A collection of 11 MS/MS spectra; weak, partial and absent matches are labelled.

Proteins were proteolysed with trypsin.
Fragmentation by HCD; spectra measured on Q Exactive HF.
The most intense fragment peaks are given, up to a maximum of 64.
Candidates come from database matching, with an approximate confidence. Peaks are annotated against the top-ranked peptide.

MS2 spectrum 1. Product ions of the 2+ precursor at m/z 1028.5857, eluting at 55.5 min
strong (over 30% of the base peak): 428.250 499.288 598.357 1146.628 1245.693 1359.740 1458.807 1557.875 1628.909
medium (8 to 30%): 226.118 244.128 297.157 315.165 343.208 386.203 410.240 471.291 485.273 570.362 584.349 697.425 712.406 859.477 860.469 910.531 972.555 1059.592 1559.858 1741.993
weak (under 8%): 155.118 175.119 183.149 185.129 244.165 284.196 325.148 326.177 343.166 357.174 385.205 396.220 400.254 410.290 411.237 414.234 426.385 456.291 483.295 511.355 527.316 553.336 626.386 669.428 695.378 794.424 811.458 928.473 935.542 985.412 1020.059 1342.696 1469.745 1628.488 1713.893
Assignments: y1 +R = 175.119; y3 +PA = 343.208; y4 +L = 456.291; y5 +Q = 584.349; y6 +Q = 712.406; y7 +F = 859.477; y8 +I = 972.555; y9 +S = 1059.592; y10 +S = 1146.628; y11 +V = 1245.693; y12 +N = 1359.740; y13 +V = 1458.807; y14 +V = 1557.875; y15 +A = 1628.909; y16 +I = 1741.993; y17^2+ +K = 935.542; b3 +ADK = 315.165; b4 +I = 428.250; b5 +A = 499.288; b6 +V = 598.357; b7 +V = 697.425; b8 +N = 811.458; b9 +V = 910.531; y3-NH3 = 326.177; y6-NH3 = 695.378; y12-NH3 = 1342.696; b3-H2O = 297.157; b4-H2O = 410.240; a4 = 400.254; a5 = 471.291; a6 = 570.362; a7 = 669.428; prec-NH3^2+ = 1020.059; internal IA = 185.129; internal DK = 244.128; internal IAV = 284.196
Candidates, best first:
* ADKIAVVNVSSIFQQLPAR, secure
Error: +4.5 ppm
Bond coverage: 16 of 18
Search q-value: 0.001
Specificity: one end was not made by the enzyme

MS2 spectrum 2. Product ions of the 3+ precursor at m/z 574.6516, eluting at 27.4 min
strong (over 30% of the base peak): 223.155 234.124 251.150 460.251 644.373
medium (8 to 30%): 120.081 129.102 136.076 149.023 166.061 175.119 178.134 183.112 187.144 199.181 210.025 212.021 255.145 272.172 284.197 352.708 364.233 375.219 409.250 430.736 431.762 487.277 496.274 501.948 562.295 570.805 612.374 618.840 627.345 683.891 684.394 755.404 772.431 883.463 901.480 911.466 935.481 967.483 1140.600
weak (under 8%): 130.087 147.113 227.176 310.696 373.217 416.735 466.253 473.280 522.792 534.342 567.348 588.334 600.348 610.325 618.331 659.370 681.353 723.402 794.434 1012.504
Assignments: no assignments
Candidates, best first: no confident match

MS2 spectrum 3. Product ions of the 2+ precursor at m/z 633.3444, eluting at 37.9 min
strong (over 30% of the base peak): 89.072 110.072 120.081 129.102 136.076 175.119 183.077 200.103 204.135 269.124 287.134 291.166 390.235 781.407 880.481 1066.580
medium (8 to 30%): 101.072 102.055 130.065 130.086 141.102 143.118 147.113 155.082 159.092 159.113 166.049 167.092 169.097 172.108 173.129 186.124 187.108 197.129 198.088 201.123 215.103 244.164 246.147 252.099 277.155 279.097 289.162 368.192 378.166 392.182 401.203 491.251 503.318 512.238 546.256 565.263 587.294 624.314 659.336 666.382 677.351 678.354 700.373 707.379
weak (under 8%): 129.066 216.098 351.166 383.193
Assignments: no assignments
Candidates, best first: none found

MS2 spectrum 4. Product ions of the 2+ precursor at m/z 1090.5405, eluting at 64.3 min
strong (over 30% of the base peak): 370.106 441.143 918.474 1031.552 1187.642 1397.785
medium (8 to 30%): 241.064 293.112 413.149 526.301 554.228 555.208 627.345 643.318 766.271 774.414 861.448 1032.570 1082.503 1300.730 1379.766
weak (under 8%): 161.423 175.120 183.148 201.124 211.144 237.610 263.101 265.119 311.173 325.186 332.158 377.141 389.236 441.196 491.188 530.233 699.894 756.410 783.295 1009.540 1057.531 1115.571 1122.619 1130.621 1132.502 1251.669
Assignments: y3 +VE[Methyl]K = 389.236; y4 +H = 526.301; y5 +T = 627.345; y6 +F = 774.414; y7 +S = 861.448; y8 +G = 918.474; y9 +I = 1031.552; y10 +V = 1130.621; y11 +G = 1187.642; y12 +L = 1300.730; y13 +P = 1397.785; y14^2+ +N = 756.410; b2 +YE = 293.112; b4 +FD = 555.208; b6 +NN = 783.295; y13-H2O = 1379.766; b6-NH3 = 766.271; b10-NH3 = 1132.502; a2 = 265.119; internal PL-CO = 183.148; internal PL = 211.144; internal FD = 263.101; internal NPL = 325.186; internal FDNN = 491.188
Candidates, best first:
* YEFDNNPLGVIGSFTHVE[Methyl]K, probable
Error: +3.6 ppm
Bond coverage: 14 of 18
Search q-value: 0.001

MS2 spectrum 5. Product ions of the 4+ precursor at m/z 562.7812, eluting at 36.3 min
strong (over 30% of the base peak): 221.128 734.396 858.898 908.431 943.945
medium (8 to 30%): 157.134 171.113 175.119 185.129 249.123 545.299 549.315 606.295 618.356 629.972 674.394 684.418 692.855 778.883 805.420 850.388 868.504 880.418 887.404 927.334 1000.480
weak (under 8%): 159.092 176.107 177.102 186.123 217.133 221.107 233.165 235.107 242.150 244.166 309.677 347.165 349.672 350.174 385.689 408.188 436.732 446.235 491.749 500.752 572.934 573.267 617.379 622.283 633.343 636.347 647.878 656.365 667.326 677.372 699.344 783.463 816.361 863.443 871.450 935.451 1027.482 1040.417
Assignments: y1 +R = 175.119; y4 +NFI = 549.315; y5 +Q = 677.372; y6 +G = 734.396; y7 +H = 871.450; y8 +E = 1000.480; y8^2+ = 500.752; y13^2+ = 778.883; y14^2+ +C[Carbamidomethyl] = 858.898; y14^3+ = 572.934; y15^2+ +V = 908.431; y16^2+ +A = 943.945; y17^3+ +I = 667.326; b2 +TF = 249.123; b15^2+ = 850.388; y8-H2O^2+ = 491.749; a2 = 221.128; internal IA-CO = 157.134; internal AV = 171.113; internal IA = 185.129; internal QL = 242.150; y14^3+ isotope = 573.267
Candidates, best first:
* TFIAVC[Carbamidomethyl]GEQLD[Methyl]EHGQNFIR, uncertain
* TFIAVC[Carbamidomethyl]GE[Methyl]QLDEHGQNFIR, outside chance
The peaks do not settle the modification site.

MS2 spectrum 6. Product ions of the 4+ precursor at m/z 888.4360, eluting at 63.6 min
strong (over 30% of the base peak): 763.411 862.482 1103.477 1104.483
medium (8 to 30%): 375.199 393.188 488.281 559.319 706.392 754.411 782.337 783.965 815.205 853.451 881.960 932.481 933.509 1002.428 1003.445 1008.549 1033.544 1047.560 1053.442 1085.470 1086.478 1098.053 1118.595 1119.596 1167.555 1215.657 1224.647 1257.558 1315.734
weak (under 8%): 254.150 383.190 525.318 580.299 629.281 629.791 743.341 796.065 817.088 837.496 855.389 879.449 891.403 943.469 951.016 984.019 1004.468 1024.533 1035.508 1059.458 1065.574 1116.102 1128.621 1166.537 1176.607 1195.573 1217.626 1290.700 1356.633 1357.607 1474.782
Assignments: no assignments
Candidates, best first: not identified

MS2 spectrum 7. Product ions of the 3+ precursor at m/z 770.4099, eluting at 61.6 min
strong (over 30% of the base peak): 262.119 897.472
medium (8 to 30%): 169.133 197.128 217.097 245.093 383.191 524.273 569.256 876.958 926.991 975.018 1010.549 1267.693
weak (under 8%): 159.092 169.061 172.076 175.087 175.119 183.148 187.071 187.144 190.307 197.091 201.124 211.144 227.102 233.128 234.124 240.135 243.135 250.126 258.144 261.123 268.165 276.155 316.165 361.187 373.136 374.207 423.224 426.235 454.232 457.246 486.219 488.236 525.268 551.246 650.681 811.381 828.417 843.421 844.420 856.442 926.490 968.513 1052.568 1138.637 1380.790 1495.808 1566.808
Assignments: no assignments
Candidates, best first: no confident match

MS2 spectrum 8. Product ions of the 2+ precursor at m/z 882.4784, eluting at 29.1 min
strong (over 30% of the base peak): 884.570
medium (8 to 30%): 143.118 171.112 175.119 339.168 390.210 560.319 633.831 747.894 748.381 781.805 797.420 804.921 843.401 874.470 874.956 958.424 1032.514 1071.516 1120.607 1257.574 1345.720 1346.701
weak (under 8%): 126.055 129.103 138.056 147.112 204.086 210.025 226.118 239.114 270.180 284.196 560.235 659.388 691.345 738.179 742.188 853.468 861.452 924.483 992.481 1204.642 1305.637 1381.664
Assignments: y1 +R = 175.119; y3 +SQ = 390.210; y5 +AV = 560.319; y6 +V = 659.388; y11^2+ = 633.831; y12 +D = 1381.664; y12^2+ = 691.345; y13^2+ +L = 747.894; y14^2+ +V = 797.420; b2 +AV = 171.112; b3 +V = 270.180; b9 = 992.481; b11 +IV = 1204.642; a2 = 143.118; internal IVA = 284.196
Candidates, best first:
* AVVLDH[Carbamidomethyl]DANIVAVSQR, uncertain
* AVVLDHD[Carbamidomethyl]ANIVAVSQR, outside chance
The peaks do not settle the modification site.

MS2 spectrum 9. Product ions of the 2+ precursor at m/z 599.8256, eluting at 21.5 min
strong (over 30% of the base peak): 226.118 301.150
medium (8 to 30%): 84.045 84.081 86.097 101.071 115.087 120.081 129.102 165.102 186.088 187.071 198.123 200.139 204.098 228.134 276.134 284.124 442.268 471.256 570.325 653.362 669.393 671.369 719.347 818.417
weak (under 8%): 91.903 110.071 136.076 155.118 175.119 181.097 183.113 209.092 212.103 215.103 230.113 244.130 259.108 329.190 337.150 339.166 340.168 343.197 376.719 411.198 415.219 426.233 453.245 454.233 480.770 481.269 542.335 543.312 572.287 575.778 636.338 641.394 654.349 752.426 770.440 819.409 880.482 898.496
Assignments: y2 +QG = 204.098; y3 +P = 301.150; b2 +[Carbamidomethyl]-GI = 228.134; b4 +KD = 471.256; b5 +V = 570.325; b6 +V = 669.393; b7 +T = 770.440; b8 +Q = 898.496; y2-H2O = 186.088; y2-NH3 = 187.071; y3-NH3 = 284.124; y4-H2O = 411.198; b4-H2O = 453.245; b4-NH3 = 454.233; b7-H2O = 752.426; b7-H2O^2+ = 376.719; b8-H2O = 880.482; a2 = 200.139; a6 = 641.394; internal QP-CO = 198.123; internal TQ-H2O = 212.103; internal DV = 215.103; internal QP = 226.118; internal TQ = 230.113; internal KD = 244.130; internal KDV = 343.197; internal DVVT = 415.219; internal VTQP = 426.233; internal KDVV = 442.268; immonium Q-NH3 = 84.045; immonium K-NH3 = 84.081; immonium L/I = 86.097; immonium Q = 101.071
Candidates, best first:
* [Carbamidomethyl]-GIKDVVTQPQG, favoured

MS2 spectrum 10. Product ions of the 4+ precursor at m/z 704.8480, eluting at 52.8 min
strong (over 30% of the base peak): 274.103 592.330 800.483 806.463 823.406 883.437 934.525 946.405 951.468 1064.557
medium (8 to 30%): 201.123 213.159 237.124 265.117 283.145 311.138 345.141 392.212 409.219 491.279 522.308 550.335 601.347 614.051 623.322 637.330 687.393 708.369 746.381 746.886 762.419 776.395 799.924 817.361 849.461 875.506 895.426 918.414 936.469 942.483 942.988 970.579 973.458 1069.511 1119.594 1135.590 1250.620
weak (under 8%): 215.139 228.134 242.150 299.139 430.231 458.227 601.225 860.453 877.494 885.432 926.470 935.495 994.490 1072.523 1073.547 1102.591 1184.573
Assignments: y4 = 550.335; y5 +H = 687.393; y6 +L = 800.483; y8 +GI = 970.579; y12^2+ = 746.381; b7 = 817.361; b8 +E = 946.405; y15-NH3^2+ = 926.470; a8 = 918.414; y12^2+ isotope = 746.886
Candidates, best first:
* C[Carbamidomethyl]RIDTGNELTYYENDGILHYVIR isolated at M+2, probable
Bond coverage: 7 of 22
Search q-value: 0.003

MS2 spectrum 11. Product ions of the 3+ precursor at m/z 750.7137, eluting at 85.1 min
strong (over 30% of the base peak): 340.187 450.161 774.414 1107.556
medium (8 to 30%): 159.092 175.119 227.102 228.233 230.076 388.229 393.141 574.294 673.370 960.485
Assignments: no assignments
Candidates, best first: none found